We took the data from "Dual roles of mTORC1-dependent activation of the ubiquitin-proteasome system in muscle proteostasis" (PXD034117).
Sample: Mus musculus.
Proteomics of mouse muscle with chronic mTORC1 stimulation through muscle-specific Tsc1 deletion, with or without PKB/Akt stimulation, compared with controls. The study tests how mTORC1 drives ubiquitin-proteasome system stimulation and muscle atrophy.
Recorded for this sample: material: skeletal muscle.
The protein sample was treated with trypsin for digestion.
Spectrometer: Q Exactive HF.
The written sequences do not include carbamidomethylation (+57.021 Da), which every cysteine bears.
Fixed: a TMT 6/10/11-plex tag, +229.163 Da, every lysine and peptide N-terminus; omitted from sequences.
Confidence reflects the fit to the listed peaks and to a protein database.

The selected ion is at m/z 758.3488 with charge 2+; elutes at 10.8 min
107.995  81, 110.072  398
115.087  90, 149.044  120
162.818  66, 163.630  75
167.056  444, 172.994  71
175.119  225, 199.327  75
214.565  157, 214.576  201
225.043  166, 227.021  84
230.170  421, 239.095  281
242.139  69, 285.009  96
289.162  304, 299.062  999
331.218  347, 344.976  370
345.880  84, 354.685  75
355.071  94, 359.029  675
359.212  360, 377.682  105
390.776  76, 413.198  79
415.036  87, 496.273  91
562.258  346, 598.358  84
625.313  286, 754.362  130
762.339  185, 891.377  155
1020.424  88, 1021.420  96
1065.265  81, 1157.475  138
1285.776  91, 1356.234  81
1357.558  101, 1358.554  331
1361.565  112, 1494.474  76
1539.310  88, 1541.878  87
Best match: EHEEAESGEGGR [99%]
Theoretical neutral mass: 1514.6800 Da
Error: +2.0 ppm
Matched intensity: 38%
Bond coverage: 7 of 11
Protein match: Solute carrier family 12 member 4 (Slc12a4, Q9JIS8)
Taxon: Mus musculus
Order taken from the database: A5-E6, S7-E9
Peak annotations: 230.170 = whole tag, 110.072 = immonium H, 359.212 = b1, 331.218 = a1, 562.258 = y6, 289.162 = y3, 625.313 = b3, 175.119 = y1, 762.339 = y8, 891.377 = y9, 1157.475 = y11, 754.362 = b4, 1021.420 = y10 M+1, 496.273 = b2, 1020.424 = y10